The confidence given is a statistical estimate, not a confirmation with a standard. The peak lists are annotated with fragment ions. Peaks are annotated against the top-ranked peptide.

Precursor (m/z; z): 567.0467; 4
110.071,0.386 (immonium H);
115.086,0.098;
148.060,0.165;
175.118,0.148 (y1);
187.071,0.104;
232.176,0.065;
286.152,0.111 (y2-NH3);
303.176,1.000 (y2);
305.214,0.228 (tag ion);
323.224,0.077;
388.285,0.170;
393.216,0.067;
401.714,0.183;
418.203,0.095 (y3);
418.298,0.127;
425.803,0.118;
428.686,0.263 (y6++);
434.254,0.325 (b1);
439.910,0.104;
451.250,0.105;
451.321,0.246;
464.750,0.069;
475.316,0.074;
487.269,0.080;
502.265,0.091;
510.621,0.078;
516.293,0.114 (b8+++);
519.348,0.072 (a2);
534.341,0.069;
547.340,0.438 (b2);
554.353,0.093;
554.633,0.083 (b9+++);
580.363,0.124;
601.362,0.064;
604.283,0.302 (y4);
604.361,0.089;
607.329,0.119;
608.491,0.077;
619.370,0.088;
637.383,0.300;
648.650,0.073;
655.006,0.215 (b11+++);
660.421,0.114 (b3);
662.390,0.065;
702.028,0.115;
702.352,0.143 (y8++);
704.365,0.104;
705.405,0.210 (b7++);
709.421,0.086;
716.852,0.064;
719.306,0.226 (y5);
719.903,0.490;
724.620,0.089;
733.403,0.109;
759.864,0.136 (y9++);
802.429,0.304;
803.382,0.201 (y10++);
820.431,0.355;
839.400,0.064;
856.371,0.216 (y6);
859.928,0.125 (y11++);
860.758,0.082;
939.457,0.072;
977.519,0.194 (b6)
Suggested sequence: [TMTpro]-EILSDDK[TMTpro]HDWDQR (prob. 0.99)
Modifications: a TMTpro tag on the N-terminus and a TMTpro tag on K7
Calculated monoisotopic mass: 2264.1683 Da
Explained intensity: 51%
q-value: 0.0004
From protein: CLIP-associating protein 2 (CLASP2, O75122)
Organism: Homo sapiens
Precursor neutral mass: 2264.158 Da

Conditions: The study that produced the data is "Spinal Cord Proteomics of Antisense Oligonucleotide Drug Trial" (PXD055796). The sample derives from Homo sapiens. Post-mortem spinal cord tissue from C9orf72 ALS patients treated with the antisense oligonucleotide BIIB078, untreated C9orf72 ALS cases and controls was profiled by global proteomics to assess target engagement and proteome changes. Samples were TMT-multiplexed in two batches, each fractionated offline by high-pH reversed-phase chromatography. Proteins were digested with trypsin. Instrument = Orbitrap Astral; fragmentation = HCD.